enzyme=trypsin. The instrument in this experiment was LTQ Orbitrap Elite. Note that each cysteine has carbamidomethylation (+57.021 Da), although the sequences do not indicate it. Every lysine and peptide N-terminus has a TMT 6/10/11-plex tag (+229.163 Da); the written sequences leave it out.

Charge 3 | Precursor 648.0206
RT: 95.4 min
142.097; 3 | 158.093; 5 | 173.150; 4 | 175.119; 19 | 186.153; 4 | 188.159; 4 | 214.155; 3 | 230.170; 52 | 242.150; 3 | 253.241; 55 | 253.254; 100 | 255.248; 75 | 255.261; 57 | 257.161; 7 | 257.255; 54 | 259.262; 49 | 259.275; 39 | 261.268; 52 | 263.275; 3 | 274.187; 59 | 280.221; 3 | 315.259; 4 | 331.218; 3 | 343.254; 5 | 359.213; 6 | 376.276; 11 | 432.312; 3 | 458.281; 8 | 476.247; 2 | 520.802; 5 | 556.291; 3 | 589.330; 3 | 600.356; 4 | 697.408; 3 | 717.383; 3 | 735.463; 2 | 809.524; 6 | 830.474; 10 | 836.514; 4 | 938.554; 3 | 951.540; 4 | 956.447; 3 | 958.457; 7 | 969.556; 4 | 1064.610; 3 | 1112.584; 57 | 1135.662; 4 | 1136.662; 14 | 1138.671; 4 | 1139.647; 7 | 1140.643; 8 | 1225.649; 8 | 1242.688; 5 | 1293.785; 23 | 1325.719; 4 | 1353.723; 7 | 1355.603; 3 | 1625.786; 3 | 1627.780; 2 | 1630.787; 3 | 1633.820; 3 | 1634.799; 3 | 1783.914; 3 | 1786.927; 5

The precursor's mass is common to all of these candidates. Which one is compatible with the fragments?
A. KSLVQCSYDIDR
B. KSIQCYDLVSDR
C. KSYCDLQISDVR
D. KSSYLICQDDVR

The answer is C.

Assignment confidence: 99%
Marked peaks: y2 = 274.187; b5 = 1112.584; whole tag = 230.170; y1 = 175.119; y7 = 830.474; b6 = 1225.649; y2-NH3 = 257.161; b7 = 1353.723; a3 = 809.524; y1-NH3 = 158.093; y5 = 589.330; y6 = 717.383; y4 = 476.247